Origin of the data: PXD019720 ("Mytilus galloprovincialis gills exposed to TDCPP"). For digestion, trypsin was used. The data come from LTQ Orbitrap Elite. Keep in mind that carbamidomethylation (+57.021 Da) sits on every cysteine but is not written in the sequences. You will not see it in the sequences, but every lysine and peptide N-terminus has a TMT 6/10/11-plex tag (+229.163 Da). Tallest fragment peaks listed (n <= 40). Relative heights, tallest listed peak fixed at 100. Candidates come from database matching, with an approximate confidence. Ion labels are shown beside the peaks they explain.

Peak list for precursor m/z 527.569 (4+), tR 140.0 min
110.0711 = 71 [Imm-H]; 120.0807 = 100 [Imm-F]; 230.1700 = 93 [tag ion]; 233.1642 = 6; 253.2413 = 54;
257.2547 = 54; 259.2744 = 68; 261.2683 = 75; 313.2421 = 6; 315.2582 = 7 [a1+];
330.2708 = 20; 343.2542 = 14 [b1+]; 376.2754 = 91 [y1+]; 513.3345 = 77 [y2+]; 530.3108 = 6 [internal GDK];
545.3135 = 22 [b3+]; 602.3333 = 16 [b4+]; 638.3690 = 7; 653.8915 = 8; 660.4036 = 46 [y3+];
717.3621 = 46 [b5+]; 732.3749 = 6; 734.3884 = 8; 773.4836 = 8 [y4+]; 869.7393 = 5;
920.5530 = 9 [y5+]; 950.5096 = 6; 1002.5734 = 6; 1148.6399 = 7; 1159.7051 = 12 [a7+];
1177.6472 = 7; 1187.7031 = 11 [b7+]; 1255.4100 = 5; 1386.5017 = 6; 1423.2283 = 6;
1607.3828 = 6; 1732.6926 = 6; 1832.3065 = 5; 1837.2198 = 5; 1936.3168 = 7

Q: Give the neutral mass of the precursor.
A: Applying (m/z − 1.00728) × 4 yields 2106.247 Da.

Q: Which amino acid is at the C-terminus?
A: Lysine (K)

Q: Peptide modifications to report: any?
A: No, nothing to report.

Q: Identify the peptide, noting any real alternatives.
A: ISDGDKLFLFHK
Probability: 99%
Competing matches: nothing close

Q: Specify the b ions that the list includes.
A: b1, b3, b4, b5 and b7.

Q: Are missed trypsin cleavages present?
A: After K6; 1 in total.

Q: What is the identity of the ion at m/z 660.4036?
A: That's y3+ at m/z 660.4036, in other words the last 3 residues (FHK), charge 1+.